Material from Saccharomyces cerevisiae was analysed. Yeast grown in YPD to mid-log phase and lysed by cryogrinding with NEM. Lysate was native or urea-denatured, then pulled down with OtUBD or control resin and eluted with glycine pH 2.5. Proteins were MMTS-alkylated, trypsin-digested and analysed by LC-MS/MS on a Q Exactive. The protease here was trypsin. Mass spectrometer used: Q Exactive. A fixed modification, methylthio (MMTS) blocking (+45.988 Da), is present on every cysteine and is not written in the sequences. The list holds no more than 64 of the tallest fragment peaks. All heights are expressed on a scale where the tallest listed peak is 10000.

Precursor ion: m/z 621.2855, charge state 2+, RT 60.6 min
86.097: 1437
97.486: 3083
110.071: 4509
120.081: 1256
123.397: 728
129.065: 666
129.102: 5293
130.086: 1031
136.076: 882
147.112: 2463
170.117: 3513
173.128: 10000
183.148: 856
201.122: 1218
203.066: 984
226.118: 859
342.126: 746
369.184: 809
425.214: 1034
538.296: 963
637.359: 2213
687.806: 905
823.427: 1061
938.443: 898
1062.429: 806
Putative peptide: SDTDGEVISYR [confident]
Modified residues: none; Elemental formula: C51H80N14O22; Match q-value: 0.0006; Taxon: Saccharomyces cerevisiae; Neutral mass: 1240.556 Da; Residues whose order the peaks leave open: S1-D2, G5-E6, S9-R11
Peak assignments:
425.214: y3
538.296: y4
637.359: y5
823.427: y7
938.443: y8
203.066: b2
86.097: imm(L/I)
136.076: imm(Y)